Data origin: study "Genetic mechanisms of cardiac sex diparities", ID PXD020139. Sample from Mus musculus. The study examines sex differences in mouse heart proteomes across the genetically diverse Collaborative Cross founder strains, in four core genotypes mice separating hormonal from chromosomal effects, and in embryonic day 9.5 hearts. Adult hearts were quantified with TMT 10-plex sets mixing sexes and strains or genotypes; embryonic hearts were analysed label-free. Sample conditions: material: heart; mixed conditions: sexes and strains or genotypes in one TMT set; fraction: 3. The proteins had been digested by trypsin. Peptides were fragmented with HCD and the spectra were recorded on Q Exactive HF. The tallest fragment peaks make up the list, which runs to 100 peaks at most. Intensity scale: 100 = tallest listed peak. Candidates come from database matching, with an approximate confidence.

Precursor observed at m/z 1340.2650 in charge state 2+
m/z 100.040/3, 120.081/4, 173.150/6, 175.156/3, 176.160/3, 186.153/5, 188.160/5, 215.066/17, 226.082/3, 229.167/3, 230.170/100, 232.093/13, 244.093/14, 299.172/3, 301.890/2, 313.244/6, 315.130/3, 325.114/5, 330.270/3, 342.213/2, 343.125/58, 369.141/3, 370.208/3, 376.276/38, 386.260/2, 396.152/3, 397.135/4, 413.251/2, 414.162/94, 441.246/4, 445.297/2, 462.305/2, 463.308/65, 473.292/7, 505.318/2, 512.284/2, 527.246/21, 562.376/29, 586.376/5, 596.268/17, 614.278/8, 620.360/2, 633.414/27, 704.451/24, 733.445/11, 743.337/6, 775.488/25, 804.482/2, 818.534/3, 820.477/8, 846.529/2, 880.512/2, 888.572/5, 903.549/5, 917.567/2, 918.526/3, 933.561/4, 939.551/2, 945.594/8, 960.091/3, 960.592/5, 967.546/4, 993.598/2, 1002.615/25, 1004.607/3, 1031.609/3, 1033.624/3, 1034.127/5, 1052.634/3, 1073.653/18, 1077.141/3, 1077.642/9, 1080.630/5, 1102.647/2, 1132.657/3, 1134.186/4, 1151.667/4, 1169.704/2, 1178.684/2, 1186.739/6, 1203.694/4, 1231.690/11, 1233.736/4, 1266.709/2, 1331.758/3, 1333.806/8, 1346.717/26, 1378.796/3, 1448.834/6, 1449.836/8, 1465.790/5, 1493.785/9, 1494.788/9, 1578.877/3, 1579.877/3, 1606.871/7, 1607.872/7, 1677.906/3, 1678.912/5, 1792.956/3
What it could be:
  [+42.0106]-GDQALSFLK[+229.1629]DFLAGGIAAAVSK[+229.1629] (confidence 99%)
Modified residues: acetylation on the N-terminus, a TMT 6/10/11-plex tag on K9 and a TMT 6/10/11-plex tag on K22
Calculated mass: 2678.5049 Da
Matched intensity: 84%
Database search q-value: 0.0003
From protein: ADP/ATP translocase 1 (Slc25a4, P48962)
Protein's organism: Mus musculus
Order not shown by the fragments: none
Assignments:
cleaved tag 230.17
b4 414.16
y2 463.31
b3 343.13
y1 376.28
y3 562.38
y4 633.41
b10 1346.72
y6 775.49
y9 1002.62
y5 704.45
b5 527.25
y10 1073.65
b6-H2O 596.27
b2 215.07
DQ internal 244.09
b9 1231.69
FLK[+229.1629]D internal 733.45
b11 iso1 1494.79
b11 1493.79
b6 614.28
y8 945.59
y12 1333.81
y13 iso1 1449.84
b12 iso1 1607.87
K[+229.1629]D internal 473.29
b12 1606.87
b7-H2O 743.34
y13 1448.83
y11 1186.74
a11 1465.79
y7 888.57
y16 2+ iso1 1034.13
y14 2+ 903.55
LK[+229.1629]D internal 586.38
b3-H2O 325.11
b13 iso1 1678.91
y15 2+ iso1 960.59
immonium F 120.08
a9 1203.69
b4-NH3 397.14
b13 1677.91
y17 2+ 1077.14
a12 iso1 1579.88
y15 2+ 960.09
b4-H2O 396.15
a12 1578.88
y16 2+ 1033.62
p-NH3 2+ 1331.76
LAGG internal 299.17
a3 315.13
b1 100.04
y11-NH3 1169.70
y2-H2O 445.30
K[+229.1629]DF internal 620.36